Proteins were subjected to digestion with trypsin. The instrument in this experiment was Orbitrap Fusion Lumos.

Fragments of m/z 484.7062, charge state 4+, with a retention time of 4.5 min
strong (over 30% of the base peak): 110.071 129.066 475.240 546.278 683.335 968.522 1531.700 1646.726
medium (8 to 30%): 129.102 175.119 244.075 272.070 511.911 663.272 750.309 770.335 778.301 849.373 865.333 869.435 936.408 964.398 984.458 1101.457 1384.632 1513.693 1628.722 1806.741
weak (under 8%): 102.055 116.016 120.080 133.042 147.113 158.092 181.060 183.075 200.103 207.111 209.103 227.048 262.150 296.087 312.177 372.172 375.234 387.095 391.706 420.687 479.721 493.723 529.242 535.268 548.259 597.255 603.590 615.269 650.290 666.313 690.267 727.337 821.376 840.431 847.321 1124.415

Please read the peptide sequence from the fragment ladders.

The precursor has m/z 484.7062 and charge 4+, which gives a neutral mass of 1934.796 Da.

y ladder, read from the C-terminal end, beginning with water plus a proton (19.018):
y1 175.119: +156.101 = R
y2 312.177: +137.058 = H
y3 475.240: +163.063 = Y
y4 546.278: +71.038 = A
y5 683.335: +137.057 = H
y7 869.435: +186.100 = tentatively S + V, order unknown
y8 984.458: +115.023 = D
y ion 1384.632: +400.174 = an open gap
y ion 1531.700: +147.068 = F
y ion 1646.726: +115.026 = D
y ion 1806.741: +160.015 = C(+57.02)
Delta (MH+ - last y): 129.06 = E

Partial sequence: EC[Carbamidomethyl]DF[gap 400.174]D[gap 186.100]HAYHR.

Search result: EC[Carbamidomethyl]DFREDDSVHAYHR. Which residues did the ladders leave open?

Gap 400.174 -> RED (400.171)
Gap 186.100 -> SV (186.100)
The whole peptide comes to 1934.797 Da, against 1934.796 measured.

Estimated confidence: 0.99
Peak labels: a1 (102.055) | imm. H (110.071) | imm. F (120.080) | imm. C(cam) (133.042) | y1-NH3 (158.092) | y1 (175.119) | int HA (209.103) | b2-H2O (272.070) | y2 (312.177) | b3-H2O (387.095) | y6²⁺ (391.706) | y3 (475.240) | y4 (546.278) | y5-NH3 (666.313) | y5 (683.335) | b5-H2O (690.267) | y7 (869.435) | y8 (984.458) | y11 (1384.632) | y12-H2O (1513.693) | y12 (1531.700) | y13-H2O (1628.722) | y13 (1646.726) | y14 (1806.741)